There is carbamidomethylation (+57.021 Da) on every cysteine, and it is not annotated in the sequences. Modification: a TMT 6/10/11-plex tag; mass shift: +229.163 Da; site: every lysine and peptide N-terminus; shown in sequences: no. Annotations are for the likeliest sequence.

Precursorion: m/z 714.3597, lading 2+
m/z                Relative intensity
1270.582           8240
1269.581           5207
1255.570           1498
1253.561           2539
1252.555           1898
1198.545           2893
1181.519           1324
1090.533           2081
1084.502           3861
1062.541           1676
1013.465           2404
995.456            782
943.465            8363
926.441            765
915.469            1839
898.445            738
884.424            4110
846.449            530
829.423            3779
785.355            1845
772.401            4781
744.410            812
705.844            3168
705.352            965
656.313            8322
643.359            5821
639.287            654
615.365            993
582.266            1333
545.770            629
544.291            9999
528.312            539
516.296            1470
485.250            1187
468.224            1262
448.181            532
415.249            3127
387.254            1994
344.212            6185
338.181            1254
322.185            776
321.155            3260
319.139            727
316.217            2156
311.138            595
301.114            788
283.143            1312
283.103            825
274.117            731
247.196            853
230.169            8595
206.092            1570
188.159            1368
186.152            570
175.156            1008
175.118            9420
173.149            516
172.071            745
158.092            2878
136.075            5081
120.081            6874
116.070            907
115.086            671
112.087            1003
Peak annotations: 175.12 y1, 338.18 y2, 485.25 y3, 656.31 y5, 785.36 y6, 884.42 y7, 1013.47 y8, 1084.50 y9, 344.21 b1, 415.25 b2, 544.29 b3, 643.36 b4, 772.40 b5, 829.42 b6, 943.47 b7, 1090.53 b8, 158.09 y1-NH3, 321.16 y2-NH3, 468.22 y3-NH3, 582.27 y4-NH3, 639.29 y5-NH3, 995.46 y8-H2O, 926.44 b7-NH3, 316.22 a1, 387.25 a2, 516.30 a3, 615.37 a4, 744.41 a5, 915.47 a7, 1062.54 a8, 705.35 parent-H2O++, 705.84 parent-NH3++, 172.07 int(GN), 283.10 int(EGN-H2O), 283.14 int(FY-CO), 301.11 int(EGN), 311.14 int(FY), 319.14 int(GNF), 448.18 int(EGNF), 112.09 imm. R-NH3, 120.08 imm. F, 136.08 imm. Y, 230.17 tag ion
Candidate peptides:
- NAEVEGNFYR, firm
Modifications: only the fixed ones | Molecular formula: C60[13C]4H95N16[15N]O20 | Precursor neutral mass: 1426.705 Da

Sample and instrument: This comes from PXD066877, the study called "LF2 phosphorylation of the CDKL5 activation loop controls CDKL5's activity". Source species: Chlamydomonas reinhardtii. The protease here was trypsin. Precursor fragmentation: HCD.